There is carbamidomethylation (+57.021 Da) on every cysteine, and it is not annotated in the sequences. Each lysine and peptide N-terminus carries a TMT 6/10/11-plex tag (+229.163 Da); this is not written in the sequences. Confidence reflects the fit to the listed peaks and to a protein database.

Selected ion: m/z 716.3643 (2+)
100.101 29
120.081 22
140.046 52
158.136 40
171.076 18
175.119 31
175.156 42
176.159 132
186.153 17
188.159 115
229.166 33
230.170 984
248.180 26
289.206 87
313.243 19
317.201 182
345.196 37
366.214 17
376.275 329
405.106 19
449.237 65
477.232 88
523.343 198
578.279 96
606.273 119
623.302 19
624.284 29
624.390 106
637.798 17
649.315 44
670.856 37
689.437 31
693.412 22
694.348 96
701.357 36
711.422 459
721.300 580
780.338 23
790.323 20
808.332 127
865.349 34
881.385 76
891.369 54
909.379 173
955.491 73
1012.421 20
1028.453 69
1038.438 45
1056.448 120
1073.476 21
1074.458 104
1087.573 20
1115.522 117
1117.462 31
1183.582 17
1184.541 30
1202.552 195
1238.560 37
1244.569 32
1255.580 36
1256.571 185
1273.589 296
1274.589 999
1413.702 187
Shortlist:
* SCEDSTFK (confidence 0.99)
Modified residues: only the fixed ones; Calculated monoisotopic mass: 1430.7117 Da; Bond coverage: 7 of 7; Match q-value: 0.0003; Protein: ShKT domain-containing protein (NEMVEDRAFT_v1g225043, A7TC20); Residues: 114-121; Protein's organism: Nematostella vectensis; Order not shown by the fragments: none
Peak labels:
m/z 120.081: Imm-F
m/z 230.170: cleaved tag
m/z 289.206: a_1
m/z 317.201: b_1
m/z 376.275: y_1
m/z 405.106: internal CED
m/z 449.237: a_2
m/z 477.232: b_2
m/z 523.343: y_2
m/z 578.279: a_3
m/z 606.273: b_3
m/z 624.390: y_3
m/z 693.412: y_4-H2O
m/z 711.422: y_4
m/z 721.300: b_4
m/z 780.338: a_5
m/z 790.323: b_5-H2O
m/z 808.332: b_5
m/z 881.385: a_6
m/z 891.369: b_6-H2O
m/z 909.379: b_6
m/z 955.491: y_6
m/z 1028.453: a_7
m/z 1038.438: b_7-H2O
m/z 1056.448: b_7
m/z 1115.522: y_7

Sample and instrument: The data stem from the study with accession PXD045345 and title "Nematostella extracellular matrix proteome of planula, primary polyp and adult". Material from Nematostella vectensis was analysed. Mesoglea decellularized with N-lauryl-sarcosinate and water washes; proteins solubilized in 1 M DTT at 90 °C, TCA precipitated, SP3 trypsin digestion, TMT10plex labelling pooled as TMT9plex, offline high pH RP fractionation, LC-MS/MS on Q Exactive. Recorded for this sample: material: decellularized mesoglea (extracellular matrix). Proteolysis was carried out with trypsin. Acquisition instrument: Q Exactive.